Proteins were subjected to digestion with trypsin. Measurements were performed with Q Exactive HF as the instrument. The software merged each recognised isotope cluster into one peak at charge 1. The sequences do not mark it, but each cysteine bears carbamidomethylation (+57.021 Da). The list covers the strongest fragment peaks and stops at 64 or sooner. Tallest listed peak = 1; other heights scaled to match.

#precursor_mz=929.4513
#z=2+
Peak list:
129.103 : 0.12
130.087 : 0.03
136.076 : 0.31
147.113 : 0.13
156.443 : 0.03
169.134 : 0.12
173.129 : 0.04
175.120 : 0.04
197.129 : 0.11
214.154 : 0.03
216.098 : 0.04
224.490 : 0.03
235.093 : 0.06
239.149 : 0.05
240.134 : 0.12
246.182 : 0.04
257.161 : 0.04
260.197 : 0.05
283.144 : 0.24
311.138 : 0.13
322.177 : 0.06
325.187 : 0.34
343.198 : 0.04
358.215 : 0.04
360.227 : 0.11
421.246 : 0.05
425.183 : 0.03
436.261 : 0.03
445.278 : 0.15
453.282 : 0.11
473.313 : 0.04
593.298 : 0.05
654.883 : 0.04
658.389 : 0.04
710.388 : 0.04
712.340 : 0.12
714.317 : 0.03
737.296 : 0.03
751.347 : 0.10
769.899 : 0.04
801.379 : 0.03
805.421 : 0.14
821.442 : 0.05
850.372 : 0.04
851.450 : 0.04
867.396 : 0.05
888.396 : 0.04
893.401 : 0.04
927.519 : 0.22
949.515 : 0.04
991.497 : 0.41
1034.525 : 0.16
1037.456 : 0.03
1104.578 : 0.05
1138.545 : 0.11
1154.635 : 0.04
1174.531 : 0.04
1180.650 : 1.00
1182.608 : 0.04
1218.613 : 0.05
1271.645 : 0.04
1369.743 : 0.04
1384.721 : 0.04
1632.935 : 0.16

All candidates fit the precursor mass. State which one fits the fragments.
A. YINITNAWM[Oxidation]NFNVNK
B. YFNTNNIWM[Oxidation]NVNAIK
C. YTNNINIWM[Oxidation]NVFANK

B.

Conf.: near certain, 99%
Peaks accounted for: y8 (991.497), Imm-Y (136.076), a2 (283.144), y4 (445.278), y7 (805.421), y1 (147.113), b2 (311.138), y1-H2O (129.103), y9 (1104.578), y2 (260.197), b7 (867.396), y10 (1218.613), y10-CH4SO (1154.635), b7-NH3 (850.372), y6 (658.389), y1-NH3 (130.087), b3 (425.183), b6-NH3 (737.296)